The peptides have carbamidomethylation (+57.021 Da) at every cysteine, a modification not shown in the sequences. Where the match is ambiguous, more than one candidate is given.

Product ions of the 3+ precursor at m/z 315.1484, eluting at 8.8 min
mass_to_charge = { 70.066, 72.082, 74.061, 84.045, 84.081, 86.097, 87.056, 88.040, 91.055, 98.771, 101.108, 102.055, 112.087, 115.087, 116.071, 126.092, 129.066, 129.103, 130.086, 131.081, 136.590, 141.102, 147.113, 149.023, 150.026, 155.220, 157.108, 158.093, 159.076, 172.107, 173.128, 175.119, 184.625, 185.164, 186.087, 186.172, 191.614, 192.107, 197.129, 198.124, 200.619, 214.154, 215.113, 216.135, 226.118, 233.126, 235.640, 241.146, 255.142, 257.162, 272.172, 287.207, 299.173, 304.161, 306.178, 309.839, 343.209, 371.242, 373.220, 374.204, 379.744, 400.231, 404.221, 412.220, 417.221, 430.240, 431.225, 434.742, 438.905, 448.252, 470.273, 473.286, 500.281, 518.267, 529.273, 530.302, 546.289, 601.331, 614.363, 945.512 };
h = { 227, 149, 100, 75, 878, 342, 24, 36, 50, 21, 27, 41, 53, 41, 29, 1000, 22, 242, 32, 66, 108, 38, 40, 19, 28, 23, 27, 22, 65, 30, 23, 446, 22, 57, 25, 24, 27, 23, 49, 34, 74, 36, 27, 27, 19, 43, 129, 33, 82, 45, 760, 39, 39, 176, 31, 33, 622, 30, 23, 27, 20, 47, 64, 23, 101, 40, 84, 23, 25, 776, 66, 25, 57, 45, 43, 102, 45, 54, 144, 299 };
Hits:
  [+42.0106]-M[+15.9949]EPAGGAPR [0.90]
Formula: C38H62N12O14S
Intensity explained: 29%
Bonds covered: 4 of 8
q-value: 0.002
Order not shown by the fragments: M1-G5
Identified fragments: 175.12 [y1]; 272.17 [y2]; 136.59 [y2 2+]; 343.21 [y3]; 172.11 [y3 2+]; 400.23 [y4]; 200.62 [y4 2+]; 157.11 [y1-H2O]; 158.09 [y1-NH3]; 192.11 [y4-NH3 2+]; 186.09 [AGG internal]; 226.12 [PAG internal]; 70.07 [P immonium]; 84.05 [E-H2O immonium]; 102.06 [E immonium]; 112.09 [R-NH3 immonium]

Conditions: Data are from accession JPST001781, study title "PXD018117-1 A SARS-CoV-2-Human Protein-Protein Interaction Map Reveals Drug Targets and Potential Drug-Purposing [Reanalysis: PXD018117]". Protease: trypsin. Data were collected on Q Exactive Plus.